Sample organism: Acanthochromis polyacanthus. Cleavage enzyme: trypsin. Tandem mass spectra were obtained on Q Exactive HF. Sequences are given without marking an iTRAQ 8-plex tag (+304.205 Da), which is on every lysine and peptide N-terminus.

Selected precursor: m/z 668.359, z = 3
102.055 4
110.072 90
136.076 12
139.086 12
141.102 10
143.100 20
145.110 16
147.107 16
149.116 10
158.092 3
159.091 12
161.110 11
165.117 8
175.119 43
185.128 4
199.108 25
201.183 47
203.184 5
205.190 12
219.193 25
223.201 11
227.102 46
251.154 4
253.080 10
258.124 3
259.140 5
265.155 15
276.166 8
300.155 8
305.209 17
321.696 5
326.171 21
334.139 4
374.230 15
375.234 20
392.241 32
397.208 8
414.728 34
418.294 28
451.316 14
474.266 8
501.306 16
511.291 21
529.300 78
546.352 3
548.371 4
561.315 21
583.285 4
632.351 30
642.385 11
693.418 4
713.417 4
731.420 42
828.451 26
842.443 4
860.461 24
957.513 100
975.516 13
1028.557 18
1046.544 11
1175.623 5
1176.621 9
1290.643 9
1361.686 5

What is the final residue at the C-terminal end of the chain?
Residue: arginine (R).

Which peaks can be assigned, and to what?
102.055 = immonium E | 110.072 = immonium H | 158.092 = y1-NH3+ | 159.091 = immonium W | 175.119 = y1+ | 185.128 = internal IA | 199.108 = internal PE-CO | 227.102 = internal PE | 258.124 = internal AW | 259.140 = y2-NH3+ | 265.155 = b2++ | 276.166 = y2+ | 300.155 = internal IAD | 305.209 = tag ion | 321.696 = b3++ | 326.171 = internal PEV | 334.139 = internal ADF | 375.234 = y3+ | 392.241 = b1+ | 397.208 = internal APEV | 414.728 = b5++ | 501.306 = a2+ | 511.291 = b2-H2O+ | 529.300 = b2+ | 561.315 = y4+ | 583.285 = internal PEVAW | 632.351 = y5+ | 642.385 = b3+ | 713.417 = b4+ | 731.420 = y6+ | 828.451 = b5+ | 842.443 = y7-H2O+ | 860.461 = y7+ | 957.513 = y8+ | 975.516 = b6+ | 1028.557 = y9+ | 1046.544 = b7+ | 1175.623 = y10+ | 1290.643 = y11+ | 1361.686 = y12+

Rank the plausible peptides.
SHIADFAPEVAWVTR (99%)

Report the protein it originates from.
Bifunctional glutamate/proline--tRNA ligase (A0A3Q1EBQ1), residues 1045 to 1059.

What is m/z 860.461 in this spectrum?
At m/z 860.461: y7+, corresponding to the last 7 residues (EVAWVTR), charge 1+.

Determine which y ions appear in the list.
y1, y2, y3, y4, y5, y6, y7, y8, y9, y10, y11 and y12.